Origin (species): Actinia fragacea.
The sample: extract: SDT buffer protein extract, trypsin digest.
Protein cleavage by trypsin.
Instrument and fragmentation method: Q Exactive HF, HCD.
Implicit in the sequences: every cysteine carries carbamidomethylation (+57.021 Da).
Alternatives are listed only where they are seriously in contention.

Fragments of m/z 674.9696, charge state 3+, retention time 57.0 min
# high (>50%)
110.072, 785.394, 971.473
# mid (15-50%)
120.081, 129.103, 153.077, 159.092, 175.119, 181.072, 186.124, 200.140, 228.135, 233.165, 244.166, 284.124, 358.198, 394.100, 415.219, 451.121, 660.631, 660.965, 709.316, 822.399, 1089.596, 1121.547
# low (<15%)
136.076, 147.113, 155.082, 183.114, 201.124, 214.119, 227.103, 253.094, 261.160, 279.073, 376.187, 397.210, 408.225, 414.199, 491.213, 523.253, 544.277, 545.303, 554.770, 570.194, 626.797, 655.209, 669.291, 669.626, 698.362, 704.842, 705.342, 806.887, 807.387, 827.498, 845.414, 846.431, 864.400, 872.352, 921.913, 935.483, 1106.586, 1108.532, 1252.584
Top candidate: [Carbamyl]-HDDGFGVGSHWSNFVYR (good, 90%)
PTMs: carbamylation on the N-terminus
Chemical formula: C91H119N27O27
Calculated monoisotopic mass: 2021.8769 Da
Cleavages seen: 10 of 16
Observed mass: 2021.887 Da
Order taken from the database: G4-F5, G6-V7, G8-S9, N13-Y16
Ion assignments:
175.119,y1
698.362,y5
785.394,y6
971.473,y7
1108.532,y8
554.770,y8 2+
1252.584,y10
626.797,y10 2+
704.842,y12 2+
806.887,y14 2+
864.400,y15 2+
921.913,y16 2+
181.072,b1
153.077,a1
669.291,precursor-NH3 3+
214.119,int GVG
110.072,imm. H
120.081,imm. F
136.076,imm. Y
159.092,imm. W
669.626,precursor-NH3 3+ 13C
705.342,y12 2+ 13C
807.387,y14 2+ 13C